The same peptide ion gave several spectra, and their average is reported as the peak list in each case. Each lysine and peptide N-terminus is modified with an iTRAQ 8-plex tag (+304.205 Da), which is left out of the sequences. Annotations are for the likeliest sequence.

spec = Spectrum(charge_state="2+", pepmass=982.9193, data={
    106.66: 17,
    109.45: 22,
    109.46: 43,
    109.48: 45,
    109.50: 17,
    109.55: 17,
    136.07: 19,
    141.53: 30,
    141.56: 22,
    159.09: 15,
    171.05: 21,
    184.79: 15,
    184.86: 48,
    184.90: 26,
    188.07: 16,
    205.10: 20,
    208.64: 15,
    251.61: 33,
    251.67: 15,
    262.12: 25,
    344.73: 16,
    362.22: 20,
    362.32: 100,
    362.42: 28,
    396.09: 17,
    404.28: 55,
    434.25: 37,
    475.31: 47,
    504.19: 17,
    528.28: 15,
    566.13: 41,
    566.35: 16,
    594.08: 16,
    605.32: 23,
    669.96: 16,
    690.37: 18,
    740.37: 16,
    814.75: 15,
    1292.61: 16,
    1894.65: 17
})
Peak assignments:
136.07,immonium Y
159.09,immonium W
205.10,y1
262.12,y2
434.25,b1
605.32,b4
ID: EGGGYGGGDGGSYGGGGGGW (low, 60%)

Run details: The sample material stems from Arabidopsis thaliana. Precursors were fragmented using HCD.